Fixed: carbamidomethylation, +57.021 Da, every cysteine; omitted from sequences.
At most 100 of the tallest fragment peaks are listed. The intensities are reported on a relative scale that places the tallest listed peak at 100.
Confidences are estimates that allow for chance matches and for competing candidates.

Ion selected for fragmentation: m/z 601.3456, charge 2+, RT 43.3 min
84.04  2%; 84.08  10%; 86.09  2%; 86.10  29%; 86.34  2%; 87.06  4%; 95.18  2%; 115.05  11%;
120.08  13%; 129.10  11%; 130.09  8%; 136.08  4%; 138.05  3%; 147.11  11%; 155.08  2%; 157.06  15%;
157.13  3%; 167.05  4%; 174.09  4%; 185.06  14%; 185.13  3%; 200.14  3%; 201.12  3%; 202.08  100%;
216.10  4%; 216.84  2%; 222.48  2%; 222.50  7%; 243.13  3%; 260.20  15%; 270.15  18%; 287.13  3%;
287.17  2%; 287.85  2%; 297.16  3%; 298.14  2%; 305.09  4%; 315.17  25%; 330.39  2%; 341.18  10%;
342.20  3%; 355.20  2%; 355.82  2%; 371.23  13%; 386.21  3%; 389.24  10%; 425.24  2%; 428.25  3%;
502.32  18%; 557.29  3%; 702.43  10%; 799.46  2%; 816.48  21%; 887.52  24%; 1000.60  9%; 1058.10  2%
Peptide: SNLANTVLELK
Posterior probability: 99%
Close rivals: nothing close
Mods: none
Error: +4.4 ppm
Share of listed intensity explained: 76%
Bonds covered: 8 of 10
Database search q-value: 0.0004
Species: Sordaria macrospora
Neutral mass: 1200.677 Da
Order taken from the database: S1-N2, T6-V7
Annotated peaks:
mz,ion
202.08,b2
86.10,L/I immonium
315.17,b3
887.52,y8
816.48,y7
502.32,y4
260.20,y2
185.06,b2-17
371.23,y3-18
129.10,y1-18
147.11,y1
389.24,y3
702.43,y6
84.08,K-17 immonium
1000.60,y9
130.09,y1-17
216.10,int NT
174.09,a2
87.06,N immonium
297.16,b3-18
201.12,int TV
386.21,b4
157.13,int LA-28
428.25,int NTVL
243.13,int LE
342.20,int VLE
185.13,int LA
287.13,int ANT
287.17,a3
298.14,b3-17
799.46,y7-17
84.04,E-18 immonium

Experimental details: This sample is of Sordaria macrospora origin. Recorded for this sample: genotype: wild type; medium: SWG medium. Proteins were proteolysed with trypsin. The mass spectrometer used was Q Exactive HF, with HCD as the fragmentation method.